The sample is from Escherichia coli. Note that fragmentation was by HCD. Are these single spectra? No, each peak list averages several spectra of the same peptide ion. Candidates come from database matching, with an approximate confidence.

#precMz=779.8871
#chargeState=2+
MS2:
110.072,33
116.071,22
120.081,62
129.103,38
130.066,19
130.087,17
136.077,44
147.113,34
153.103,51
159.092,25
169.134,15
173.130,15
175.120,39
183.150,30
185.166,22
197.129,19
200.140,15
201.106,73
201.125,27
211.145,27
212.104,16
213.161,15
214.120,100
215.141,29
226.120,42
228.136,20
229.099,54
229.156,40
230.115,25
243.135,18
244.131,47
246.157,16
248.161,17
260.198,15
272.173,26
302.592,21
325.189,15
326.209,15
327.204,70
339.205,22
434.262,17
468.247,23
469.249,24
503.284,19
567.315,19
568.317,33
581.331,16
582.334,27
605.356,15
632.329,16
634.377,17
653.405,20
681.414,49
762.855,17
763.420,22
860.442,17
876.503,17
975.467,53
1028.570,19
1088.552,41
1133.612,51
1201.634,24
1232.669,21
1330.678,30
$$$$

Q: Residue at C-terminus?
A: Lysine, i.e. K.

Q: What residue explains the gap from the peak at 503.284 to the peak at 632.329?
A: Between the peaks lies a gap of 129.045, matching glutamate (E), for which the residue mass is 129.043.

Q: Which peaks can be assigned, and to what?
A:
ion	m/z
y1 +K	147.11
y2 +L	260.20
y4 +NE	503.28
y5 +E	632.33
y7 +EV	860.44
y8 +D	975.47
y9 +L	1088.55
y10 +L	1201.63
y11 +E	1330.68
b2 +PM	229.10
y1-H2O	129.10
y1-NH3	130.09
a2	201.11

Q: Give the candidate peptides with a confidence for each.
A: PMELLDEVENELK (0.99)